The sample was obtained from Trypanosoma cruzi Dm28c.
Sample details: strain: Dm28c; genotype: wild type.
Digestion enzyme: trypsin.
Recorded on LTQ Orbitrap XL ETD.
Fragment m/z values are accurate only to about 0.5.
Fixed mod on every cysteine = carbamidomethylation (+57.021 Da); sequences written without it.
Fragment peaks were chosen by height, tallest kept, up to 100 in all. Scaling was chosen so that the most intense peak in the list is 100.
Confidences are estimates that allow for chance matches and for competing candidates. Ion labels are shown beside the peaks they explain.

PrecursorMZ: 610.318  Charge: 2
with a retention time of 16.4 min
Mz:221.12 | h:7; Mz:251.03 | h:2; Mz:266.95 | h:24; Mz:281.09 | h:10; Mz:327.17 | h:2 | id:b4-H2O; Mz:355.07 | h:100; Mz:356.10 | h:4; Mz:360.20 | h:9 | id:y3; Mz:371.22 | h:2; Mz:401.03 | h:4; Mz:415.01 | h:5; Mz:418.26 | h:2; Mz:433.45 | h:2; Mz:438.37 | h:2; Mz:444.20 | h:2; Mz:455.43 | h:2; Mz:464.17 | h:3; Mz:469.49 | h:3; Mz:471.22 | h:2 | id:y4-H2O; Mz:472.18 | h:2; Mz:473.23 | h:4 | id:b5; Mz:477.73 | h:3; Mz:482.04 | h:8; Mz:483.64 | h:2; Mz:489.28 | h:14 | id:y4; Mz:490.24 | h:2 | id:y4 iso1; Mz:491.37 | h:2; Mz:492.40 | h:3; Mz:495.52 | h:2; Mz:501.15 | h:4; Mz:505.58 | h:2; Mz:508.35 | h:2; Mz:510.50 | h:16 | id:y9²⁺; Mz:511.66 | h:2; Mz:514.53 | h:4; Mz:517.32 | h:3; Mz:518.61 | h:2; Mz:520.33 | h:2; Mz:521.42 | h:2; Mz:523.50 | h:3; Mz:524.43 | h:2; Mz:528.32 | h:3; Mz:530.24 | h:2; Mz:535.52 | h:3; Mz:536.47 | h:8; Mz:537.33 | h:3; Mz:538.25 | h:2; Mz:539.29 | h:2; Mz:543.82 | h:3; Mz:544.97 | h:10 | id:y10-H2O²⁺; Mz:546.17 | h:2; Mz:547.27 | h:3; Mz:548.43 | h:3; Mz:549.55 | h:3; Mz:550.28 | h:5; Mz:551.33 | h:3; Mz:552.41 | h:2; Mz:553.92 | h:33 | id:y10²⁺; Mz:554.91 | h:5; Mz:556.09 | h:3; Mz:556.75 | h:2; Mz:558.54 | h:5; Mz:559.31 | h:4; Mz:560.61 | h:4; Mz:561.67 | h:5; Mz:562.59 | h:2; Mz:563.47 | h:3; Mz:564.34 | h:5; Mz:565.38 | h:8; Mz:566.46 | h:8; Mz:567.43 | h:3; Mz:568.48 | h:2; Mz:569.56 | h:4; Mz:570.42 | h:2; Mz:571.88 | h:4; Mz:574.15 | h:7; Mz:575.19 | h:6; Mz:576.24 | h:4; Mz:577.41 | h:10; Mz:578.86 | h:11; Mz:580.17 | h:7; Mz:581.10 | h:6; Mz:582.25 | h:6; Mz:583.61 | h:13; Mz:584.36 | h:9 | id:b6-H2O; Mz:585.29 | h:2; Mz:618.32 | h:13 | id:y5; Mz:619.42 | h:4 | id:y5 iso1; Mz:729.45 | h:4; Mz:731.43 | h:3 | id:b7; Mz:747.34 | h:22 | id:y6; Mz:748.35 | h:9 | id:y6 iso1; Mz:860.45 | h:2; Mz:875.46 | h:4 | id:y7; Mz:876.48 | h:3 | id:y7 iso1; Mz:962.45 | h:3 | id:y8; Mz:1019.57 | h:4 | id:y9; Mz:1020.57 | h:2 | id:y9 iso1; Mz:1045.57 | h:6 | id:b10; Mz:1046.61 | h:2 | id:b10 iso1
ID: LSGSKEEEGKR, probability 99%
Formula: C49H86N16O20; Calculated mass: 1218.6204 Da; Explained intensity: 30%; Bonds covered: 9 of 10; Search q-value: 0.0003; From protein: Succinyl-CoA synthetase beta chain (TCDM_04788, V5B0B5); Protein positions: 276-286; Organism: Trypanosoma cruzi